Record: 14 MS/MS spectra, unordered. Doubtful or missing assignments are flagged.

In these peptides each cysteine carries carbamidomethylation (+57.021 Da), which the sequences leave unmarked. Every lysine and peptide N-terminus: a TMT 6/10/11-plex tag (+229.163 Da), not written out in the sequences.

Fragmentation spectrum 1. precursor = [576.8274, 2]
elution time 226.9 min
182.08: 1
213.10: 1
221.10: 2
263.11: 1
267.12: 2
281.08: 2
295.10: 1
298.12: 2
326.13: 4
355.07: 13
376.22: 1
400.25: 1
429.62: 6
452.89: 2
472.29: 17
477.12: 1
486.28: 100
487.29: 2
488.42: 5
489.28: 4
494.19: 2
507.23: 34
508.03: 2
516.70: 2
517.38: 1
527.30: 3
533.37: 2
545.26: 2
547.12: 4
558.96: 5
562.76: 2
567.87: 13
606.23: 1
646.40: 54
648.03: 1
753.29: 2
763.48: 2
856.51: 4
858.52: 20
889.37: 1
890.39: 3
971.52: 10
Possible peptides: {"AVFVPDIY": 0.99}
Modified residues: only the fixed ones; Matched intensity: 41%; Observed mass: 1151.640 Da
Fragment matches:
m/z 646.40: b4
m/z 507.23: y4
m/z 858.52: b6
m/z 567.87: precursor-H2O^2
m/z 971.52: b7
m/z 753.29: y6
m/z 508.03: y4 M+1
m/z 182.08: y1
m/z 295.10: y2

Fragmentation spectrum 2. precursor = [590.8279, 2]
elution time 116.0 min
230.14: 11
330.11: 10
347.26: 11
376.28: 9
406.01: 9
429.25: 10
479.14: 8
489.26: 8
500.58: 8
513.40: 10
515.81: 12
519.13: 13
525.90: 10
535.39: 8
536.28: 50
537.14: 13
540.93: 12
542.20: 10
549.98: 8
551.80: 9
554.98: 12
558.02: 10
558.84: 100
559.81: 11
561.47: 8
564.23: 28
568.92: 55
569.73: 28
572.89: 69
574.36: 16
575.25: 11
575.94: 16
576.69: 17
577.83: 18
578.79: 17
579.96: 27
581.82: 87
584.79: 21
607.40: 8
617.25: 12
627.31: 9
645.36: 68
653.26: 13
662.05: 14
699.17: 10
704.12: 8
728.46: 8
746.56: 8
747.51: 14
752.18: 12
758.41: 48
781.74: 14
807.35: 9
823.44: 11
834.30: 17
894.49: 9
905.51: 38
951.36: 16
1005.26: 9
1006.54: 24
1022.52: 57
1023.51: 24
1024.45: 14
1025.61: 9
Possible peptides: {"GAASELFTR": 0.99}
Modified residues: only the fixed ones; Matched intensity: 29%; Observed mass: 1179.641 Da
Fragment matches:
m/z 581.82: precursor-H2O^2
m/z 645.36: b5
m/z 536.28: y4
m/z 758.41: b6
m/z 905.51: b7
m/z 1006.54: b8
m/z 537.14: y4 M+1
m/z 823.44: y7
m/z 429.25: b3
m/z 894.49: y8
m/z 627.31: b5-H2O

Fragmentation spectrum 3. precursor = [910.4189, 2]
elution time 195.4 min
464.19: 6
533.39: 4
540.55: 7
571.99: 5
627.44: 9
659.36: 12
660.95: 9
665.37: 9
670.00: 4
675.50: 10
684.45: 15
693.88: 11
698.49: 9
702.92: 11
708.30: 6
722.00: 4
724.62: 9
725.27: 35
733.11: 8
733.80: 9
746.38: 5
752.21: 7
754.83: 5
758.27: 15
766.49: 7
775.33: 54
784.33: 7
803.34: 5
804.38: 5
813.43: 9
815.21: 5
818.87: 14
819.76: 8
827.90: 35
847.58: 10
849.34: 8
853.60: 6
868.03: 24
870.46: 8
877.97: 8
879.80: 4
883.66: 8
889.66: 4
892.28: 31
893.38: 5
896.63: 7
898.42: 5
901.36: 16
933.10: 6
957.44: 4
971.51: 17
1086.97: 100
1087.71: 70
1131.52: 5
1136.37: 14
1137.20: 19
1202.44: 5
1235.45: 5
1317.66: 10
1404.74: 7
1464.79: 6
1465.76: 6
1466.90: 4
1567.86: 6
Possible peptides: {"LQNLDGTCADSYSF": 0.90}
Modified residues: only the fixed ones; Matched intensity: 14%; Observed mass: 1818.823 Da
Fragment matches:
m/z 971.51: b7
m/z 901.36: precursor-H2O^2
m/z 1317.66: b10
m/z 698.49: b4
m/z 813.43: b5
m/z 870.46: b6
m/z 849.34: y7
m/z 1404.74: b11
m/z 1567.86: b12
m/z 853.60: b6-NH3
m/z 1131.52: b8
m/z 1202.44: b9
m/z 1235.45: y11

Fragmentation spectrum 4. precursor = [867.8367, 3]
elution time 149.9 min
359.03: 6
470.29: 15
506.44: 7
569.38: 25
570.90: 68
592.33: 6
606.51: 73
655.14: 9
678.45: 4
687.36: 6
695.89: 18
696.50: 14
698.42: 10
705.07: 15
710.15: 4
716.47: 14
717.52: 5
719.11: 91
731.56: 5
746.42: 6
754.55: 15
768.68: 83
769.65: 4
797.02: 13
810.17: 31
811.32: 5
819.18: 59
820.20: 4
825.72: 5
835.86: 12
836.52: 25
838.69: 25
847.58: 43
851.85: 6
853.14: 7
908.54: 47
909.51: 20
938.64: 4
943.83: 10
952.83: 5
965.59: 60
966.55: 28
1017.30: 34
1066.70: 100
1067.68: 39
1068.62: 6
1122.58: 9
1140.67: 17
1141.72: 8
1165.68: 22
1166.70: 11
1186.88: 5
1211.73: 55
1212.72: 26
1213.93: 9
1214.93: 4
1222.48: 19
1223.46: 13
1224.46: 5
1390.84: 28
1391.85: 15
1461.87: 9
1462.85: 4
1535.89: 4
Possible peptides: {"EKPPTEAPQVTGPIEVPVVR": 0.99}
Modified residues: only the fixed ones; Matched intensity: 81%; Observed mass: 2600.488 Da
Fragment matches:
m/z 1066.70: y10 or b16^2
m/z 719.11: b9^2
m/z 768.68: b10^2
m/z 606.51: b7^2
m/z 570.90: b6^2
m/z 965.59: y9
m/z 819.18: b11^2
m/z 1211.73: b7
m/z 908.54: y8
m/z 847.58: b12^2
m/z 1017.30: b15^2
m/z 810.17: b11-H2O^2
m/z 966.55: y9 M+1
m/z 1390.84: y13
m/z 1212.72: b7 M+1
m/z 569.38: y5
m/z 838.69: b12-H2O^2
m/z 1165.68: y11
m/z 909.51: y8 M+1
m/z 695.89: y13^2
m/z 1140.67: b6
m/z 470.29: y4
m/z 1391.85: y13 M+1
m/z 716.47: b2
m/z 1166.70: y11 M+1
m/z 943.83: y18^2 or b14-H2O^2
m/z 698.42: y6
m/z 1461.87: y14
m/z 655.14: b8^2
m/z 1122.58: b6-H2O or y19^2
m/z 1141.72: b6 M+1
m/z 506.44: b5^2
m/z 952.83: b14^2
m/z 731.56: y14^2
m/z 717.52: b2 M+1
m/z 1462.85: y14 M+1
m/z 1535.89: b10

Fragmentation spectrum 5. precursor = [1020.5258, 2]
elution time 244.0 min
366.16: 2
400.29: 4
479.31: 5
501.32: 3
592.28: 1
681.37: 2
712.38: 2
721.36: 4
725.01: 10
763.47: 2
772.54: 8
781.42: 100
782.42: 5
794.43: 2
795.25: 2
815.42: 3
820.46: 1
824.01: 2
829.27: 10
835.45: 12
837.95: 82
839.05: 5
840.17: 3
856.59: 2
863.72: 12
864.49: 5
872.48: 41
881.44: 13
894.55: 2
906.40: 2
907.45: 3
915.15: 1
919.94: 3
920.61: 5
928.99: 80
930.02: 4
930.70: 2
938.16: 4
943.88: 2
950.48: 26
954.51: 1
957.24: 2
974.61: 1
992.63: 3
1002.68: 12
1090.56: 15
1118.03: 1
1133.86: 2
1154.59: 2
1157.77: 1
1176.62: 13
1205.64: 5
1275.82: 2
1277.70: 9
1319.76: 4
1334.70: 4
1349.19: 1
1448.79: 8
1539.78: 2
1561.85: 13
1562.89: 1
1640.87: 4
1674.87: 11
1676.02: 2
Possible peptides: {"AVTGYNDPETGNIISLF": 0.99}
Modified residues: only the fixed ones; Matched intensity: 25%; Observed mass: 2039.037 Da
Fragment matches:
m/z 950.48: b7
m/z 1090.56: y10
m/z 1176.62: b9
m/z 1561.85: b13
m/z 835.45: b6
m/z 1674.87: b14
m/z 1277.70: b10
m/z 1448.79: b12
m/z 1205.64: y11
m/z 479.31: y4
m/z 1640.87: y15
m/z 1319.76: y12
m/z 721.36: b5
m/z 400.29: b2
m/z 1334.70: b11
m/z 501.32: b3
m/z 1539.78: y14
m/z 763.47: y7
m/z 1676.02: b14 M+1
m/z 1562.89: b13 M+1

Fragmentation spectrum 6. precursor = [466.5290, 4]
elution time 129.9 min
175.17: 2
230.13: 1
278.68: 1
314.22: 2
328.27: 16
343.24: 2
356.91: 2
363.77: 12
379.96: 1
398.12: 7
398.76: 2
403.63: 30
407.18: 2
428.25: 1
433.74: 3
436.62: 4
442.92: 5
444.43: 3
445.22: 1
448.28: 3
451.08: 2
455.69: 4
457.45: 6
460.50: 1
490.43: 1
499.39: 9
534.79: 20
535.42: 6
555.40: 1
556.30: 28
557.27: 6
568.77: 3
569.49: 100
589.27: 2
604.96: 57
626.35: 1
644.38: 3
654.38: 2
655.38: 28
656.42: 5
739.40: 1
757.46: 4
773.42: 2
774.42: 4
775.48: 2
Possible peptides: {"VVAGVAS[-18.0106]ALAHKYH": 0.85, "another sequence or form": 0.15}
Modified residues: dehydration on S7; Matched intensity: 80%; Observed mass: 1862.087 Da
Fragment matches:
m/z 569.49: y8^2
m/z 604.96: y9^2
m/z 403.63: y9^3
m/z 556.30: b4
m/z 655.38: b5
m/z 534.79: y7^2
m/z 328.27: b5^2
m/z 363.77: b6^2
m/z 499.39: b3
m/z 557.27: b4 M+1
m/z 656.42: b5 M+1
m/z 442.92: y5^2
m/z 654.38: y10^2

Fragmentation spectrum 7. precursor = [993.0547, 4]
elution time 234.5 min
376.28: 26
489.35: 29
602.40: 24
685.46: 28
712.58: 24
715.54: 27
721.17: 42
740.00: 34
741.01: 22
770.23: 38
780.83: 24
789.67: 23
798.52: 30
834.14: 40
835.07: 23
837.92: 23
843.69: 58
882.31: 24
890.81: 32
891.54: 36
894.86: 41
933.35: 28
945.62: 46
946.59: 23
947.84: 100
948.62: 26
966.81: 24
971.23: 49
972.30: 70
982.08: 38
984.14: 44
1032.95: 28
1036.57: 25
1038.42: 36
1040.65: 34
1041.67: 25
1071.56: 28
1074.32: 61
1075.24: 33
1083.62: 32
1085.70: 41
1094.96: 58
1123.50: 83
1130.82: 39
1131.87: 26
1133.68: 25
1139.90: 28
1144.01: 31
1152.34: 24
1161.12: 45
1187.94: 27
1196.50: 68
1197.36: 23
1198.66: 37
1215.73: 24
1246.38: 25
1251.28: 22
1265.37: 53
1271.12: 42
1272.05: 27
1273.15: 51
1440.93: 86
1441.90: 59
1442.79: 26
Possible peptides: {"DVQIILESCHN[+0.9840]QNILGTILHPNGNITELLLK": 0.40, "DVQIILESCHNQN[+0.9840]ILGTILHPNGNITELLLK": 0.20, "DVQIILESCHNQNILGTILHPNGNITELLLK selected as M+1": 0.15, "another sequence or form": 0.25}
The 1 Da shift has two readings: isotope or deamidation.
Observed mass: 3968.190 Da
Fragment matches under the best match:
m/z 1440.93: y11
m/z 1123.50: b28^3
m/z 1196.50: b19^2
m/z 1441.90: y11 M+1
m/z 1094.96: y18^2
m/z 1265.37: b20^2
m/z 1273.15: y21^2
m/z 945.62: y6
m/z 1161.12: b29^3
m/z 721.17: y11^2
m/z 1085.70: b27^3 or y18-H2O^2
m/z 894.86: y22^3
m/z 982.08: y16^2
m/z 891.54: b13^2
m/z 1038.42: y17^2
m/z 1040.65: b7
m/z 1083.62: b17^2
m/z 798.52: b5
m/z 489.35: y2
m/z 933.35: b23^3
m/z 1032.95: b16^2
m/z 685.46: b4
m/z 715.54: y4
m/z 376.28: y1
m/z 1133.68: y28^3
m/z 1041.67: b7 M+1
m/z 602.40: y3
m/z 1215.73: y20^2
m/z 789.67: y12^2
m/z 946.59: y6 M+1

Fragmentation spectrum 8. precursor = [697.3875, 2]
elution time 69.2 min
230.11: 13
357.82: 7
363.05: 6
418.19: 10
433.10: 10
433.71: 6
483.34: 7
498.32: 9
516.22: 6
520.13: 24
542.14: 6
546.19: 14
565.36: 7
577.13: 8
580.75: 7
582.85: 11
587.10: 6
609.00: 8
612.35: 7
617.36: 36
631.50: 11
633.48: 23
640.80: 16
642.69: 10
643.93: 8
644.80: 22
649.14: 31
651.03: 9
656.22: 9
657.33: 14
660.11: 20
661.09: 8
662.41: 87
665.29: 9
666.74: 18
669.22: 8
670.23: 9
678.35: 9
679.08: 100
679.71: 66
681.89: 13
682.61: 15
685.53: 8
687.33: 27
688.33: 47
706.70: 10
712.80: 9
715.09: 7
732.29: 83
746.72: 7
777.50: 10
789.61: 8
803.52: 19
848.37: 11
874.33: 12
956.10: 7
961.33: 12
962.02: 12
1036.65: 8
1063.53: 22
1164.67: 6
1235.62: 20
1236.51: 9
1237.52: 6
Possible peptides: {"TSQADAASGK": 0.99}
Modified residues: only the fixed ones; Matched intensity: 37%; Observed mass: 1392.760 Da
Fragment matches:
m/z 662.41: y5
m/z 732.29: b5
m/z 688.33: precursor-H2O^2
m/z 617.36: b4
m/z 520.13: y3
m/z 1063.53: y9
m/z 803.52: b6
m/z 546.19: b3
m/z 874.33: b7
m/z 961.33: b8
m/z 848.37: y7
m/z 418.19: b2
m/z 433.10: y2
m/z 777.50: y6
m/z 715.09: b5-NH3

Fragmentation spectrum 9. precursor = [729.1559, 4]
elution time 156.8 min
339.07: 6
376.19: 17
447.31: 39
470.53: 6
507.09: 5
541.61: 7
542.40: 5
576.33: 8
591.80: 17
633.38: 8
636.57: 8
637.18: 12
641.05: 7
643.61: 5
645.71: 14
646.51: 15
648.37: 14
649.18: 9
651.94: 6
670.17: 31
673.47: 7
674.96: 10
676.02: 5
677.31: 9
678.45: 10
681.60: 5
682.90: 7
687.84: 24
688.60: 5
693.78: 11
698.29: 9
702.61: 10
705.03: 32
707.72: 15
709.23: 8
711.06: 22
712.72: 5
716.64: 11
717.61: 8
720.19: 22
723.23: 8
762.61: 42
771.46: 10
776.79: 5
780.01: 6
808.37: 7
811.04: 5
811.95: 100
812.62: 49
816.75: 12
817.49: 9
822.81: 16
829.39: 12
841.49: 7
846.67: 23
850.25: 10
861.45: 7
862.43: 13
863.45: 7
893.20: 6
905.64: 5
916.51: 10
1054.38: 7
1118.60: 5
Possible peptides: {"RLVGQGATAVLLDVPNSEGETEAK selected as M+1": 0.99}
Modified residues: only the fixed ones; Matched intensity: 34%; Observed mass: 2912.594 Da (M+1 peak)
Fragment matches:
m/z 811.95: b14^2
m/z 762.61: b13^2
m/z 447.31: y2
m/z 705.03: b12^2
m/z 376.19: y1
m/z 591.80: b10^2
m/z 648.37: b11^2
m/z 677.31: y4
m/z 576.33: y3
m/z 1054.38: b19^2
m/z 1118.60: b20^2

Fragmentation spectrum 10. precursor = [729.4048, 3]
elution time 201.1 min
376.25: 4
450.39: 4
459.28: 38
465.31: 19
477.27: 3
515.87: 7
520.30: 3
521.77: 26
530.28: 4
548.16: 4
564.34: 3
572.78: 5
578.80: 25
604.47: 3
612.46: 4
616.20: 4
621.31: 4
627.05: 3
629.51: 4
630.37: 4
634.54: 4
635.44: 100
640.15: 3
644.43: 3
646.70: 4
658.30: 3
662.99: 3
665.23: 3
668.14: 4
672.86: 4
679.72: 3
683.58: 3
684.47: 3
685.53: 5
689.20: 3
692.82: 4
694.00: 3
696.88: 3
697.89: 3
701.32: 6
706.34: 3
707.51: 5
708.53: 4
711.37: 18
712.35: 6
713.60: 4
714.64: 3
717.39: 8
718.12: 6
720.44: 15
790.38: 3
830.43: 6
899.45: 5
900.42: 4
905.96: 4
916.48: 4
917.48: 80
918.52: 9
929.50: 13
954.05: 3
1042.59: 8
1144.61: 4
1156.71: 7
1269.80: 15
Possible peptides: {"DGSIDLVINLPNN[+0.9840]NTK": 0.50, "DGSIDLVINLPNNN[+0.9840]TK": 0.45}
Positional isomers that this scan does not fully resolve.
Observed mass: 2185.193 Da
Fragment matches under the best match:
m/z 635.44: b10^2
m/z 917.48: y6
m/z 459.28: y6^2 or y2-H2O
m/z 521.77: b8^2
m/z 578.80: b9^2
m/z 465.31: b7^2
m/z 1269.80: b10
m/z 929.50: b7
m/z 918.52: y6 M+1
m/z 717.39: b5
m/z 1042.59: b8
m/z 1156.71: b9
m/z 830.43: b6
m/z 572.78: y8^2
m/z 899.45: y6-H2O
m/z 629.51: y9^2
m/z 376.25: y1
m/z 1144.61: y8
m/z 905.96: b15^2
m/z 706.34: y4
m/z 477.27: y2

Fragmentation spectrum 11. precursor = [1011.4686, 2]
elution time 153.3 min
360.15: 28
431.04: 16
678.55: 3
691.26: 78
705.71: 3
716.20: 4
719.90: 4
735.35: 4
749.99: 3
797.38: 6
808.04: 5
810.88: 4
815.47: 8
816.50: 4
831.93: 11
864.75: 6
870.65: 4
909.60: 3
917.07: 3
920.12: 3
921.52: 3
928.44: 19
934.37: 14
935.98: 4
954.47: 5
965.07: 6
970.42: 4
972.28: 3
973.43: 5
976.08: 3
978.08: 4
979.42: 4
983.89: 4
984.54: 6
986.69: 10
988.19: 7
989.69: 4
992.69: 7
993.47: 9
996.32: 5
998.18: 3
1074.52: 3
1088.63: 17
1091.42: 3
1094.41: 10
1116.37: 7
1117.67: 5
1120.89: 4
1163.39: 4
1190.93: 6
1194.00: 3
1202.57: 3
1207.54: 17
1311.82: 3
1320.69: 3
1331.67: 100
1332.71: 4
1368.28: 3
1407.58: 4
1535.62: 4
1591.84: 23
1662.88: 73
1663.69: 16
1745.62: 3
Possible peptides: {"EQGATVLCGGEPYAPED": 0.99}
Modified residues: only the fixed ones; Matched intensity: 69%; Observed mass: 2020.923 Da
Fragment matches:
m/z 1331.67: b11
m/z 691.26: y6
m/z 1662.88: b14
m/z 360.15: y3
m/z 1591.84: b13
m/z 928.44: b7
m/z 1088.63: b8
m/z 1207.54: y11
m/z 1663.69: y16
m/z 431.04: y4
m/z 934.37: y9
m/z 1094.41: y10
m/z 815.47: b6
m/z 797.38: b6-H2O
m/z 1117.67: a9
m/z 1407.58: y13
m/z 1332.71: b11 M+1
m/z 816.50: b6 M+1
m/z 1535.62: y15
m/z 1202.57: b10

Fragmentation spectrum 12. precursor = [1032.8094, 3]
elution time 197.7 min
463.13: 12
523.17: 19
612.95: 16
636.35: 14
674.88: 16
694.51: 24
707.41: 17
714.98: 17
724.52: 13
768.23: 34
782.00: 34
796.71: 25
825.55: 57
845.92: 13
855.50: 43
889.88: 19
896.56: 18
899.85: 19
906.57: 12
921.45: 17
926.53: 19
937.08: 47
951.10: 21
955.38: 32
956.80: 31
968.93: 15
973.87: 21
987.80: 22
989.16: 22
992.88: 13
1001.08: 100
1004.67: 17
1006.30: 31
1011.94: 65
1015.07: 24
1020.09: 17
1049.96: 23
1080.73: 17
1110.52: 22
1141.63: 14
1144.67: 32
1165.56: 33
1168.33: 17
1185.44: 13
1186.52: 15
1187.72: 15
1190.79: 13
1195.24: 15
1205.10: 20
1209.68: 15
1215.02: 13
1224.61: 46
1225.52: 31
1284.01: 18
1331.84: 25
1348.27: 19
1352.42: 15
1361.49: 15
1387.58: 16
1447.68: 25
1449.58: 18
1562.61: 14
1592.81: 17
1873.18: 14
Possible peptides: {"YYSSEYYYVGGFYGGCNEALM[+15.9949]K selected as M+1": 0.99}
Modified residues: oxidation on M21; Matched intensity: 24%; Observed mass: 3095.406 Da (M+1 peak)
Fragment matches:
m/z 1224.61: y9
m/z 768.23: y11^2
m/z 1225.52: y9 M+1
m/z 796.71: y12^2
m/z 1447.68: b9
m/z 694.51: y10^2
m/z 1110.52: y7
m/z 523.17: y2
m/z 707.41: y4
m/z 1387.58: y10
m/z 612.95: y9^2
m/z 1352.42: y21^2
m/z 1195.24: b18^2
m/z 636.35: y3
m/z 845.92: b12-H2O^2
m/z 724.52: b9^2
m/z 1185.44: b7

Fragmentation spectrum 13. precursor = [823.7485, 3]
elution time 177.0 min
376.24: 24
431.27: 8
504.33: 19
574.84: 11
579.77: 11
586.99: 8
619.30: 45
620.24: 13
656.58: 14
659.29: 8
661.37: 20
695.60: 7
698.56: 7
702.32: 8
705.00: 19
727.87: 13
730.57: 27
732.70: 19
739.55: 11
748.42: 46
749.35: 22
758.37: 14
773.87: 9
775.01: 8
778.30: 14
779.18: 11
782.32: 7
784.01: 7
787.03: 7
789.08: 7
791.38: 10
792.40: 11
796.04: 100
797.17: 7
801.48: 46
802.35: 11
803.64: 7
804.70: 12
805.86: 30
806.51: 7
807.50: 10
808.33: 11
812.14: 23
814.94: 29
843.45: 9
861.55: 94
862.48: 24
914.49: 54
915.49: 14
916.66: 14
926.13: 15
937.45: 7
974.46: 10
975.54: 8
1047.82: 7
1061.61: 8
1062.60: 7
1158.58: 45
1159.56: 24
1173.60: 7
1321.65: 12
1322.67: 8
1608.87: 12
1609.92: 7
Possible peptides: {"DNENVIN[+0.9840]EYSSILEDQK": 0.85, "another sequence or form": 0.15}
Modified residues: deamidation on N7; Matched intensity: 66%; Observed mass: 2468.224 Da
Fragment matches:
m/z 796.04: b12-H2O^2
m/z 861.55: y5 or b13^2
m/z 914.49: b6
m/z 748.42: y4
m/z 801.48: b5
m/z 619.30: y3
m/z 1158.58: b8
m/z 376.24: y1
m/z 1159.56: b8 M+1
m/z 749.35: y4 M+1
m/z 661.37: b9^2
m/z 504.33: y2
m/z 705.00: b10^2
m/z 926.13: b14^2
m/z 915.49: b6 M+1
m/z 656.58: y9^2
m/z 778.30: y11^2
m/z 620.24: y3 M+1
m/z 1321.65: b9
m/z 1608.87: b12
m/z 802.35: b5 M+1
m/z 579.77: b8^2
m/z 574.84: y8^2
m/z 739.55: b11-H2O^2
m/z 974.46: y6 or b15-H2O^2
m/z 843.45: y5-H2O
m/z 1061.61: y7
m/z 1322.67: b9 M+1
m/z 702.32: b4
m/z 1062.60: y7 M+1
m/z 1609.92: b12 M+1
m/z 1047.82: b16^2

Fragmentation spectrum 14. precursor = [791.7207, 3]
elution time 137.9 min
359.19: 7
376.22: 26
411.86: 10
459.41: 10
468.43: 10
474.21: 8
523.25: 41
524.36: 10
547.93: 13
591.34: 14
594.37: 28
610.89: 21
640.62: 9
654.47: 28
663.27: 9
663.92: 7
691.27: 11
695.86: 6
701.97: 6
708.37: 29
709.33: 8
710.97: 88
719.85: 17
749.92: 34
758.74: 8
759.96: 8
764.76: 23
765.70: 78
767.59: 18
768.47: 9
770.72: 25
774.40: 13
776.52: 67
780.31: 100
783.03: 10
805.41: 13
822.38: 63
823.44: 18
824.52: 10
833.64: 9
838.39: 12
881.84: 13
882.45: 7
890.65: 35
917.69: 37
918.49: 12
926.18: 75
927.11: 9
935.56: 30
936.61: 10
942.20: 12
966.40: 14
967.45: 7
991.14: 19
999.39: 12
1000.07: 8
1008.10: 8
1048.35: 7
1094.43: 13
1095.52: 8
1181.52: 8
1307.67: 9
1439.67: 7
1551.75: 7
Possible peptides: {"EN[+0.9840]GCFQQSGSLLNNAM[+15.9949]K": 0.98}
Modified residues: deamidation on N2 and oxidation on M16; Matched intensity: 60%; Observed mass: 2372.140 Da
Fragment matches:
m/z 710.97: b11-H2O^2
m/z 926.18: b15^2
m/z 776.52: b12^2
m/z 822.38: y5
m/z 523.25: y2
m/z 890.65: b14^2
m/z 935.56: y6
m/z 708.37: y4
m/z 654.47: b10-H2O^2
m/z 594.37: y3
m/z 376.22: y1
m/z 610.89: b9-H2O^2
m/z 823.44: y5 M+1
m/z 719.85: b11^2
m/z 966.40: b6
m/z 591.34: b8^2
m/z 1094.43: b7
m/z 547.93: b7^2
m/z 805.41: y5-NH3
m/z 838.39: b5
m/z 691.27: b4
m/z 524.36: y2 M+1
m/z 411.86: y5^2
m/z 468.43: y6^2
m/z 936.61: y6 M+1
m/z 640.62: y10^2
m/z 833.64: b13^2 or y13-NH3^2
m/z 663.27: b10^2 or a4
m/z 1095.52: b7 M+1
m/z 474.21: b2
m/z 1008.10: y16^2
m/z 1181.52: b8
m/z 709.33: y4 M+1
m/z 1551.75: b12
m/z 359.19: b1
m/z 967.45: b6 M+1

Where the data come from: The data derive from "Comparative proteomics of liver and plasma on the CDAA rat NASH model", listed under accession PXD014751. The sample under study is from Rattus norvegicus. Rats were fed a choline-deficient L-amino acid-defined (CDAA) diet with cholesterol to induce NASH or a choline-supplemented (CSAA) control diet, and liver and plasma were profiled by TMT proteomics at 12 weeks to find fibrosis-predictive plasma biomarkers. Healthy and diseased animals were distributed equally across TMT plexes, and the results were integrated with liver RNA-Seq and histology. Sample details: strain: Han Wistar (RjHan:WI); time: 12 weeks on diet; diet: CDAA and CSAA animals mixed in one TMT plex. The protein sample was treated with trypsin for digestion. Which instrument and fragmentation? Orbitrap Fusion Lumos and CID. Fragment tolerance: 0.5 m/z.